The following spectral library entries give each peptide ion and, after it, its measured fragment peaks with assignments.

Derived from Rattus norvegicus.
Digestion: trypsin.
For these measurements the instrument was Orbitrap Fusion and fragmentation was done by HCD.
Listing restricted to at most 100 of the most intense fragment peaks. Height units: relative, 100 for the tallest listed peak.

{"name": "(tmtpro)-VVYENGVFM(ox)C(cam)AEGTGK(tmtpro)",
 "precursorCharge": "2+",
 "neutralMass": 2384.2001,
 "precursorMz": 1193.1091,
 "ms2": [[120.081,1,"imm F"],[138.055,3],[142.693,1],[153.163,1],[157.348,1],[166.896,1],[171.460,1],[173.149,2],[173.498,12],[173.503,4],[175.119,4],[176.160,2],[176.905,2],[178.166,1],[178.178,1],[179.170,3],[189.153,1],[204.087,1],[230.170,17],[232.177,4],[233.180,12],[234.936,2],[239.902,2],[248.193,3],[268.572,2],[271.140,3,"internal-NGV"],[276.216,2],[297.479,2],[304.211,2],[305.214,35,"tag ion"],[323.224,3],[337.151,2],[348.000,2],[348.256,2],[360.323,2],[361.118,2,"internal-C(cam)AE"],[363.521,2],[375.285,2],[376.288,40,"a1"],[382.172,2],[384.972,2],[388.288,7],[403.280,3],[404.283,100,"b1"],[433.272,2],[434.257,2],[451.320,25,"y1"],[463.286,2],[475.356,7,"a2"],[503.351,62,"b2"],[505.330,2],[507.338,2],[508.341,37,"y2"],[535.250,2],[563.246,3],[592.362,2,"y3-NH3"],[606.801,2],[609.389,15,"y3"],[631.468,2],[631.502,2],[634.318,3],[638.420,7,"a3"],[648.243,2],[648.401,2,"b3-H2O"],[666.412,53,"b3"],[762.429,2],[767.462,5,"a4"],[771.714,2],[773.920,2],[777.443,2,"b4-H2O"],[794.454,3],[795.455,33,"b4"],[866.490,10,"y6"],[881.505,4,"a5"],[909.500,14,"b5"],[952.545,3],[954.065,5],[956.626,2],[966.521,21,"b6"],[992.534,3],[1001.557,3],[1026.521,13,"y7"],[1037.596,10,"a7"],[1048.562,3,"b7-NH3"],[1064.593,2],[1065.590,18,"b7"],[1109.560,11,"y8-CH4SO"],[1118.584,2],[1152.106,4],[1161.108,13,"p-CH4SO++"],[1173.552,2,"y8"],[1184.664,5,"a8"],[1190.996,2],[1212.656,6,"b8"],[1256.624,10,"y9-CH4SO"],[1295.695,3,"b9-CH4SO"],[1320.625,2,"y9"],[1412.715,4,"y11-CH4SO"],[1478.806,3],[1526.758,5,"y12-CH4SO"]]}
Probability correct: 99%

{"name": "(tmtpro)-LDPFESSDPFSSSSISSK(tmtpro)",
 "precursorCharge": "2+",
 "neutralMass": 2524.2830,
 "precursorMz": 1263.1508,
 "ms2": [[120.081,2,"imm F"],[173.150,2],[173.502,2],[179.170,2],[213.087,1,"internal-DP"],[217.134,5,"internal-PF-CO"],[230.170,16],[232.177,4],[233.180,6],[245.129,5,"internal-PF"],[248.194,2],[297.123,1],[304.231,2],[305.215,17,"tag ion"],[314.150,1,"internal-PFS-H2O"],[332.161,3,"internal-PFS"],[360.155,2,"internal-DPF"],[374.171,3,"internal-PFE"],[388.288,4],[390.304,12,"a1"],[418.299,26,"b1"],[435.325,1],[451.320,18,"y1"],[461.203,2,"internal-PFES"],[461.341,2],[489.198,2,"internal-DPFE"],[532.323,3],[533.326,100,"b2"],[538.352,14,"y2"],[575.246,1],[607.374,1,"y3-H2O"],[625.384,30,"y3"],[630.378,2,"b3"],[645.252,2],[663.263,4,"internal-PFESSD"],[688.331,1],[738.468,7,"y4"],[749.452,3,"a4"],[777.447,6,"b4"],[825.500,6,"y5"],[878.495,2,"a5"],[906.489,8,"b5"],[912.533,6,"y6"],[993.521,2,"b6"],[999.564,5,"y7"],[1062.545,1,"b7-H2O"],[1063.546,1,"b7-H2O iso1"],[1080.553,1,"b7"],[1086.597,5,"y8"],[1170.581,1],[1176.603,1],[1177.570,1,"b8-H2O"],[1195.580,12,"b8"],[1196.584,13,"b8 iso1"],[1233.665,1,"y9"],[1254.645,1,"p-NH3++"],[1312.708,1,"y10-H2O"],[1330.718,12,"y10"],[1331.721,14,"y10 iso1"],[1446.747,2],[1620.814,1],[1993.974,3]]}
Probability correct: 99%

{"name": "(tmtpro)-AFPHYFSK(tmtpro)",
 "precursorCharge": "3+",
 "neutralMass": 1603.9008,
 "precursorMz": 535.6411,
 "ms2": [[120.081,8,"imm F"],[136.076,8,"imm Y"],[166.061,1],[173.498,2],[173.502,1],[175.119,1],[207.124,8,"internal-PH-CO"],[221.640,1],[230.170,6],[233.181,1],[235.119,9,"internal-PH"],[250.151,2],[273.135,1,"internal-HY-CO"],[283.144,3],[293.175,4],[301.130,2,"internal-HY"],[305.215,6,"tag ion"],[307.173,24],[310.690,4],[322.242,1],[323.225,1],[334.196,3],[342.709,14],[348.257,4,"a1"],[356.707,13],[357.224,2],[365.222,18],[375.249,1],[376.252,29,"b1"],[379.220,18,"b4++"],[388.288,1],[397.662,1],[398.183,2,"internal-PHY"],[399.251,1],[408.699,1],[430.188,1],[442.273,1],[446.754,3],[451.320,10,"y1"],[460.751,3,"b5++"],[493.275,1,"y5++"],[495.325,7,"a2"],[522.318,4],[523.320,100,"b2"],[538.352,16,"y2"],[542.303,1],[613.338,3],[620.373,6,"b3"],[684.414,1],[685.420,18,"y3"],[712.406,3],[729.438,2,"a4"],[757.431,5,"b4"],[848.483,9,"y4"],[985.543,1,"y5"]]}
Probability correct: 99%

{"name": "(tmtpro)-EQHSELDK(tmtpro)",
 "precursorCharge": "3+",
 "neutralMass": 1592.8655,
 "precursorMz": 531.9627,
 "ms2": [[156.077,2],[171.076,2],[173.150,2],[173.500,4],[179.093,3],[189.087,6,"internal-SE-CO"],[207.088,3,"internal-HS-H2O"],[217.082,8,"internal-SE"],[220.119,2],[221.103,7],[222.157,2],[225.098,7,"internal-HS"],[230.170,9],[232.177,5],[248.114,3],[249.098,8],[262.140,2],[266.125,3,"internal-QH"],[291.188,2],[296.204,2],[305.214,13,"tag ion"],[318.675,2],[327.188,3],[327.680,10],[328.196,4],[335.146,2,"internal-QHS-H2O"],[335.692,1],[336.130,3,"internal-HSE-H2O"],[336.193,36],[337.184,2],[341.186,2,"b3-H2O++"],[341.677,4,"b3-NH3++"],[350.191,43,"b3++"],[353.157,1,"internal-QHS"],[354.141,2,"internal-HSE"],[370.704,10],[376.188,3],[378.701,2],[379.709,16],[384.200,1],[384.702,35,"b4-H2O++"],[388.288,7],[393.707,31,"b4++"],[406.214,2],[406.262,6,"a1"],[419.257,5],[426.712,1],[433.253,2],[434.257,55,"b1"],[435.225,9],[443.223,2],[444.230,8],[447.162,1],[449.223,20,"b5-H2O++"],[450.317,2],[451.283,11],[451.320,42,"y1"],[457.728,2],[458.228,19,"b5++"],[465.173,2],[482.308,2],[504.346,1],[507.780,4,"y6-H2O++"],[514.770,2,"b6++"],[516.786,3,"y6++"],[525.959,5,"p-H2O+++"],[534.320,15,"a2"],[539.240,2],[544.305,2,"b2-H2O"],[561.313,4],[562.315,100,"b2"],[563.278,2,"b7-H2O++"],[566.347,43,"y2"],[571.810,2,"y7-H2O++"],[572.283,4,"b7++"],[576.331,2],[580.271,1],[582.252,2],[645.336,2],[671.379,6,"a3"],[679.431,25,"y3"],[682.858,2],[699.374,8,"b3"],[708.367,3],[710.374,1],[710.876,2],[716.872,1],[717.372,4],[719.380,2],[719.881,3],[786.404,2,"b4"],[790.462,4,"y4-H2O"],[808.473,13,"y4"],[877.494,2,"y5-H2O"],[895.505,17,"y5"],[915.448,3,"b5"],[1032.564,2,"y6"],[1143.560,2,"b7"],[1273.601,2],[1283.639,2]]}
Probability correct: 99%